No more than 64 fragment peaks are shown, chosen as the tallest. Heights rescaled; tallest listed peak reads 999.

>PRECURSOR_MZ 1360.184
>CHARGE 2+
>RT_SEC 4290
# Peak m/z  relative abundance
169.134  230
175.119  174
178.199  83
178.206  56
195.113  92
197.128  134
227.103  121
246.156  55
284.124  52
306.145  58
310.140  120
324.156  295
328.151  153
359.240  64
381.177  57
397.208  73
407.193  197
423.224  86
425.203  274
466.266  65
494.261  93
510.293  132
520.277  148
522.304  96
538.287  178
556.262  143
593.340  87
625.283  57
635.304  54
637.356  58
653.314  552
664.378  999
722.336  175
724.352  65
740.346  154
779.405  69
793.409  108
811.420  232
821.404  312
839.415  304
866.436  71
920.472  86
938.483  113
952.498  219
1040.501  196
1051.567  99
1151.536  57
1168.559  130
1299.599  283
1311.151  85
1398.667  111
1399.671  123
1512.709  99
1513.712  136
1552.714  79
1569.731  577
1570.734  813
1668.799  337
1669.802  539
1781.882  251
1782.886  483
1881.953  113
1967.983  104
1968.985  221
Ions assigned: y1 = 175.119, y2 = 246.156, y3 = 359.240, y4 = 522.304, y5 = 593.340, y6 = 664.378, y7 = 779.405, y8 = 866.436, y10 = 1040.501, y11 = 1168.559, y12 = 1299.599, y13 = 1398.667, y14 = 1512.709, y15 = 1569.731, y16 = 1668.799, y17 = 1781.882, y19 = 1967.983, b2 = 197.128, b4 = 423.224, b6 = 637.356, b8 = 839.415, b9 = 938.483, b10 = 1051.567, y11-NH3 = 1151.536, y15-NH3 = 1552.714, b8-H2O = 821.404, b9-H2O = 920.472, a2 = 169.134, a8 = 811.420, internal PP = 195.113, internal PE = 227.103, internal AAY = 306.145, internal PET-H2O = 310.140, internal PPE = 324.156, internal PET = 328.151, internal PPET = 425.203, internal PPETI = 538.287, internal PETID = 556.262, internal PPETID = 653.314, y13+i = 1399.671, y14+i = 1513.712, y15+i = 1570.734, y16+i = 1669.802, y17+i = 1782.886, y19+i = 1968.985
Likeliest peptide: VPPETIDSVIVGNVMQSSSDAAYLAR, probability 99%
Modifications: none
Chemical formula: C117H191N31O41S
Theoretical neutral mass: 2718.3534 Da
Cleavages seen: 21 of 25
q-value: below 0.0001
Organism: Mus musculus
Order taken from the database: V1-P2, P3-E4, T5-I6

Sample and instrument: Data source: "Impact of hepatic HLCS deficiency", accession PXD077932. Origin (species): Mus musculus. The sample: run type: fraction series; material: liver; genotype: Hlcs floxed; time: 24 h fasted; tmt mix: eGFP-injected control and iCre-injected Hlcs liver knockout; fraction: 16. The protease here was trypsin. Fragmentation: HCD; instrument: Orbitrap Fusion Lumos.